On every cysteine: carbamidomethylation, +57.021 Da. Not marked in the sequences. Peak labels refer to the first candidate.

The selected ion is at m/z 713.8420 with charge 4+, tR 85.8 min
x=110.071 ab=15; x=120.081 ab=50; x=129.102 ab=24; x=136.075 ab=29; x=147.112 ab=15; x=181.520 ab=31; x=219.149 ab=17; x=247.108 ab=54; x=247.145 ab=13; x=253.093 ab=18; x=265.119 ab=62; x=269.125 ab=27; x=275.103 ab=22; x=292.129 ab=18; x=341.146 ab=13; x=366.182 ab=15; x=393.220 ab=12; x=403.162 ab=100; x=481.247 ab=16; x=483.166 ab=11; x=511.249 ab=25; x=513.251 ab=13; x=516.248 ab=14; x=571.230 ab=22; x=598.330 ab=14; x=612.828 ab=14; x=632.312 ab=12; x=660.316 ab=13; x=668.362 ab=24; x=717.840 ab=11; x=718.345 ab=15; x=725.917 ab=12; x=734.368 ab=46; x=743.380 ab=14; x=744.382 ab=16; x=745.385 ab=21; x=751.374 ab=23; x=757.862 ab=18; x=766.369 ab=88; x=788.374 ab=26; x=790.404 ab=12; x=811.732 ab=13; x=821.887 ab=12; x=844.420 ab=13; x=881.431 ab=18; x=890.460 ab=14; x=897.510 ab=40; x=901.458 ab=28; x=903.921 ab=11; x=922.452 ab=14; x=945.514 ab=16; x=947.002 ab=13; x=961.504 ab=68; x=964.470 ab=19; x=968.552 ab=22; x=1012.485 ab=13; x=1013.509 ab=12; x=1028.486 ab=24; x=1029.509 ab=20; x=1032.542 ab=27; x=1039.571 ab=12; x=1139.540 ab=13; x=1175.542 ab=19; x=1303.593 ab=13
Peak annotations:
403.162	b3-H2O
766.369	y14²⁺
961.504	y8
265.119	a2
120.081	Imm-F
734.368	y14-CH4SO²⁺
897.510	y8-CH4SO
136.075	Imm-Y
1032.542	y9
269.125	int PGN
511.249	y14³⁺
129.102	y1-H2O
668.362	int PLKDDV
1028.486	b8-H2O
751.374	y6
571.230	int PGNCAA
275.103	b2-H2O
1175.542	b9-H2O
292.129	int YQ
253.093	int DH
881.431	b7-H2O
757.862	y14-NH3²⁺
481.247	y8²⁺
718.345	y13²⁺ M+1
147.112	y1
110.071	Imm-H
516.248	b4-H2O
1303.593	b10-H2O
821.887	y15-NH3²⁺
632.312	y11²⁺
393.220	y3
717.840	y13²⁺
903.921	y16²⁺
Candidate: EYQIIDHFFQPGNCAAPLKDDVM[+15.9949]K, probability 0.90
Modified residues: oxidation on M23
Elemental formula: C127H190N32O39S2
Mass error: +2.8 ppm
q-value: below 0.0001
Protein match: Small ribosomal subunit protein uS5 (RPS2, A0A125YUG3)
Position in protein: 67-90
Observed mass: 2851.339 Da
Order not shown by the fragments: E1-F8, F9-Q10, G12-N13, C14-A15, P17-L18, K19-D21, V22-M23

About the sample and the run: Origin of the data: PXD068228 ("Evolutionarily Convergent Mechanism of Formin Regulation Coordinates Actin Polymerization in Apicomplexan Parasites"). The sample was taken from Toxoplasma gondii ME49. Experimental condition: strain: ME49; extract: in-gel tryptic digest. Digested with trypsin. Tandem mass spectra were obtained on Orbitrap Eclipse.